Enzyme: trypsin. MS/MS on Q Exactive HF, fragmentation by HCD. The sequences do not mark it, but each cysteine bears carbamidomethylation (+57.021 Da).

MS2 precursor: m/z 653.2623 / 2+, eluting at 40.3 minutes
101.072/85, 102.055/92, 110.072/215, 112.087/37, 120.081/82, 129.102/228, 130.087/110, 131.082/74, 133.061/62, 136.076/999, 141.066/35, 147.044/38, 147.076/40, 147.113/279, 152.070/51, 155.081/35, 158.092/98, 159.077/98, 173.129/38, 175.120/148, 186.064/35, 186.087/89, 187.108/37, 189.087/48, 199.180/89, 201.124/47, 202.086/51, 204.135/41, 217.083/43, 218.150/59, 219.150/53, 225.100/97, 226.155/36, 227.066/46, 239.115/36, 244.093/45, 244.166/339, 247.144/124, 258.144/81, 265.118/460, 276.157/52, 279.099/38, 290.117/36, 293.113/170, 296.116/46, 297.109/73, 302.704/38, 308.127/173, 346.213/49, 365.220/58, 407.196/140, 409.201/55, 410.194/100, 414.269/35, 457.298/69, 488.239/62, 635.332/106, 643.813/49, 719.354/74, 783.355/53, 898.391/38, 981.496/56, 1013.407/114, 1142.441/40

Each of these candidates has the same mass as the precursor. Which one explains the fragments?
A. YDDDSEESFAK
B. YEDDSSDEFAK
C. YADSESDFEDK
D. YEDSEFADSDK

Option B: YEDDSSDEFAK.

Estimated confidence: confident, 99%
Peak identities: 102.06 is immonium E, 120.08 is immonium F, 129.10 is y1-H2O, 130.09 is y1-NH3, 136.08 is immonium Y, 147.11 is y1, 201.12 is y2-NH3, 218.15 is y2, 265.12 is a2, 293.11 is b2, 365.22 is y3, 783.36 is y7, 898.39 is y8, 1013.41 is y9, 1142.44 is y10